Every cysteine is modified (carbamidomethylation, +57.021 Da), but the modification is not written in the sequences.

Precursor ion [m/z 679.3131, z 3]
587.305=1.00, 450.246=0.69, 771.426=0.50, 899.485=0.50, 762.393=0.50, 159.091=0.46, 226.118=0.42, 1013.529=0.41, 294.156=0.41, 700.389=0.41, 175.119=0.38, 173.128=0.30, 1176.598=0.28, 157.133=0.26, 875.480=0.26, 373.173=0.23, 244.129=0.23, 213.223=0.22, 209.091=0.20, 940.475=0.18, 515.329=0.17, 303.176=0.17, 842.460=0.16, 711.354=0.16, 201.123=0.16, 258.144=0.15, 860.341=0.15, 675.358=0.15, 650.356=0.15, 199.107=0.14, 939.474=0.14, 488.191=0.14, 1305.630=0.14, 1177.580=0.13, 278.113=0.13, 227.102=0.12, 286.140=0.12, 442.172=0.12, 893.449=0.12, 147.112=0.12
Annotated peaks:
ion	m/z
immonium W	159.091
y1	175.119
b2-H2O	226.118
b2-NH3	227.102
b2	244.129
int(KE)	258.144
int(YN)	278.113
y4 2+	294.156
y2	303.176
b3	373.173
y3	450.246
y4	587.305
y5	700.389
y6	771.426
y7	842.460
b7	860.341
y8	899.485
y9	1013.529
y10	1176.598
y11	1305.630
Sequences that fit:
1. DKEDGWEYNGAAIHFQR - almost certain
Calculated mass: 2034.9184 Da
Mass error: -0.5 ppm
Bonds covered: 13 of 16
Protein: Apple domain-containing protein (DPMN_062230, A0A9D4C9F4)
Protein's organism: Dreissena polymorpha
Observed mass: 2034.917 Da

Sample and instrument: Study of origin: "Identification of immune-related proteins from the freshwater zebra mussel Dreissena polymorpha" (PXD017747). The sample was prepared from Dreissena polymorpha. The peptides come from proteins digested with trypsin. Recorded on Q Exactive HF.